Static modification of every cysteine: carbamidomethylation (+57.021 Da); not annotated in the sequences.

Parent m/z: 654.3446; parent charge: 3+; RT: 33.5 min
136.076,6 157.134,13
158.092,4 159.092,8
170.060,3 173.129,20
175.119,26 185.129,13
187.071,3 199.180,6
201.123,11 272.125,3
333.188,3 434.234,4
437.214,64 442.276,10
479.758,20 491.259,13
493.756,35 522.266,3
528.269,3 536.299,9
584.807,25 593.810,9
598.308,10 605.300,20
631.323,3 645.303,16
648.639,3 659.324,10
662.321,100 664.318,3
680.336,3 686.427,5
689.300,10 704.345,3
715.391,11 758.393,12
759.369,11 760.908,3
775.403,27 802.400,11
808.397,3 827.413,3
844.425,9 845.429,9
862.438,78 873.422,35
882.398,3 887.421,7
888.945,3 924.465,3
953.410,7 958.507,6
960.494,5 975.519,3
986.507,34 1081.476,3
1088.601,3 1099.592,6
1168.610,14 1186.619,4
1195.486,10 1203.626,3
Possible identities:
1. LAAEHHVDLISIGNGTASR - 0.99
Elemental formula: C83H137N27O28
Calculated monoisotopic mass: 1960.0126 Da
Precursor error: -0.3 ppm
Observed mass: 1960.012 Da
Order not fixed by the main ion series: A3-H5, A17-S18
Fragment matches:
157.134: a2
158.092: y1-17
173.129: int(IS-28)
175.119: y1
185.129: b2
201.123: int(IS)
272.125: int(AAE)
333.188: y3
434.234: y4
437.214: b8^2
491.259: y5
493.756: b9^2
522.266: b5
536.299: y11-17^2
584.807: b11-18^2
593.810: b11^2
605.300: y6
659.324: b6
662.321: y7
758.393: b7
775.403: y8
844.425: y9-18
845.429: a8
862.438: y9
873.422: b8
888.945: y17^2
924.465: y18^2
958.507: a9
975.519: y10
986.507: b9
1088.601: y11
1099.592: b10
1168.610: b11-18
1186.619: b11
1203.626: y12

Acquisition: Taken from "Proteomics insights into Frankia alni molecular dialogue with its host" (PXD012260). Organism of origin: Frankia alni ACN14a. Experimental condition: strain: ACN14a. Digestion enzyme: trypsin. Source instrument: Q Exactive.